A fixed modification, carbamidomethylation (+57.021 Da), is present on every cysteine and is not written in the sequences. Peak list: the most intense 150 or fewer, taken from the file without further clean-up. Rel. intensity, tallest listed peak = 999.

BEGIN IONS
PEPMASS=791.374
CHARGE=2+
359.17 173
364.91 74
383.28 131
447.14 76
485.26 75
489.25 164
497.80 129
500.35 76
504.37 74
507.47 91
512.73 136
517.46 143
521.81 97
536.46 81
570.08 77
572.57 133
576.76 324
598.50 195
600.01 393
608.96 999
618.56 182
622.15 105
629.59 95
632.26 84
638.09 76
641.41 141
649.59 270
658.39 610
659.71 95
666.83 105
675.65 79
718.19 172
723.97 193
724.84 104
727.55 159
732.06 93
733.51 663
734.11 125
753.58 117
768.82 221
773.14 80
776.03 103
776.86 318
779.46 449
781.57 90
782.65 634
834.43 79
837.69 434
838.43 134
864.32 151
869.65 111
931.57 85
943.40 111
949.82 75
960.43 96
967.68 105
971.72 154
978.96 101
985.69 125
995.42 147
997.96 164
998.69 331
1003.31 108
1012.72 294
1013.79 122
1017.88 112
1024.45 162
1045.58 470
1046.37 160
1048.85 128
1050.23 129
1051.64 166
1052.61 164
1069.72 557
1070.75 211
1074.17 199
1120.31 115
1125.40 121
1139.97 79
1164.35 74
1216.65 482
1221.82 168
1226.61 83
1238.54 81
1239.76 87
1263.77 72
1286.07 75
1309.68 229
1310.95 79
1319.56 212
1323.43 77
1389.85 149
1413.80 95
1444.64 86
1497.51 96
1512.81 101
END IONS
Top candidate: S(ph)VVM(ox)GPGTQQAALAR
Probability correct: 0.99
PTMs: phosphorylation on S1 and oxidation on M4
Bond coverage: 6 of 14
Precursor neutral mass: 1580.733 Da
Order not shown by the fragments: S1-V2, P6-Q9, Q10-A12, L13-R15
Fragment matches: 359.17 [y3], 485.26 [a4], 570.08 [b5], 600.01 [y12-H2O^2], 608.96 [y12^2], 629.59 [y6], 658.39 [y13^2], 782.65 [parent-H2O^2], 1012.72 [y10], 1013.79 [y10 M+1], 1051.64 [y11-H2O], 1069.72 [y11], 1070.75 [y11 M+1], 1216.65 [y12], 1238.54 [b13-H3PO4], 1309.68 [b14-H3PO4], 1319.56 [b13-NH3]

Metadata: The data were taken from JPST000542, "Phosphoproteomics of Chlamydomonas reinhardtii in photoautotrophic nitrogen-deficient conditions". Phosphopeptide-enriched digests of Chlamydomonas cells analysed by LC-MS/MS on an LTQ Orbitrap. Sample conditions: organism: Chlamydomonas reinhardtii; material: cells; genotype: wild type; medium: photoautotrophic, nitrogen-deficient, air with 5% CO2. For digestion, trypsin was used. Measurements were performed with LTQ Orbitrap as the instrument. Fragment masses are of low resolution, good to about 0.5 m/z.